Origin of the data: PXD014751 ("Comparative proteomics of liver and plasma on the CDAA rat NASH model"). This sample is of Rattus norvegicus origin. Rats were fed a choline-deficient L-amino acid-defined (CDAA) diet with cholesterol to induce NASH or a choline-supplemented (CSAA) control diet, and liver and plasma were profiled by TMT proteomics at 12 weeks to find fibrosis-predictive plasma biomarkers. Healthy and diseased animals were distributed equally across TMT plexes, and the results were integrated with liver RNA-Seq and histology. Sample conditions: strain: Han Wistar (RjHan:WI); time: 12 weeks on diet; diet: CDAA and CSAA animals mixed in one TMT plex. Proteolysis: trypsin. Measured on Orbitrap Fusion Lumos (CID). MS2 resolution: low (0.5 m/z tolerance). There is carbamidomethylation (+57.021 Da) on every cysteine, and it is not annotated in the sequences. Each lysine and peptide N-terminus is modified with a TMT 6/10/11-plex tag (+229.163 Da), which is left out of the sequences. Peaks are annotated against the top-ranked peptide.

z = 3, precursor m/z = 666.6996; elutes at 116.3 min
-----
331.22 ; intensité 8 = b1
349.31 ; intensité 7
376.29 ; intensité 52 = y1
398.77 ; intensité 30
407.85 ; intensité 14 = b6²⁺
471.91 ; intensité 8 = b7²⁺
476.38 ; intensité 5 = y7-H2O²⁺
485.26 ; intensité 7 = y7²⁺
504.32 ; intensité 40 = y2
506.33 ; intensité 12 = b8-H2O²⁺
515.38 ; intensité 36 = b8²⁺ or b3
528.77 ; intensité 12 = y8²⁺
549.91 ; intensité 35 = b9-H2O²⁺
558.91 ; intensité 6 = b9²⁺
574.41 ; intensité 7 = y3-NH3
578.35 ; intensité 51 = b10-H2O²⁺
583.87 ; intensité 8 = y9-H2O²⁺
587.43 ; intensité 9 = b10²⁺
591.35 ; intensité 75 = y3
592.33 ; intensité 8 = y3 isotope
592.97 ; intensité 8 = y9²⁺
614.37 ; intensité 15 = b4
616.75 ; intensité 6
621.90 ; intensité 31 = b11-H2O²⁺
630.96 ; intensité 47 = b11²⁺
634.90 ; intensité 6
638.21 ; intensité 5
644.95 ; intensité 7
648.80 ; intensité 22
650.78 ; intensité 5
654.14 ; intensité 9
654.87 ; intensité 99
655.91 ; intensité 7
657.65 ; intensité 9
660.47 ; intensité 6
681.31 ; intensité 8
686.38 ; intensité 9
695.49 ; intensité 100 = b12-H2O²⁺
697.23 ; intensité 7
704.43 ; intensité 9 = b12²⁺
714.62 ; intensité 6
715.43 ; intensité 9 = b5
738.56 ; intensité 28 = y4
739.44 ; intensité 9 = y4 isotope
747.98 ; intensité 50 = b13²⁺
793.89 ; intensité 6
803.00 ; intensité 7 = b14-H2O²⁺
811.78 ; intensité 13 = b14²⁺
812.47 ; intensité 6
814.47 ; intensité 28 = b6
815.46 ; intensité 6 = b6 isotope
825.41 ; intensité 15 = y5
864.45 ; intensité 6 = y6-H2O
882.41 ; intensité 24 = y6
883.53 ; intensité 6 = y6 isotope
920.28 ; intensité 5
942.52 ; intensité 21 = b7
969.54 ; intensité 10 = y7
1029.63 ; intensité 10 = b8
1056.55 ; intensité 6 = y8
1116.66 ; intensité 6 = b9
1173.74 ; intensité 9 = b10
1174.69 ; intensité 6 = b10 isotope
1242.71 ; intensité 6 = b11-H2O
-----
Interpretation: TPSVTVQSSGSFSQK 0.99
Calculated mass: 1997.0835 Da | Error: -3.3 ppm | Bonds covered: 12 of 14 | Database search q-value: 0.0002 | Order not fixed by the main ion series: P2-V4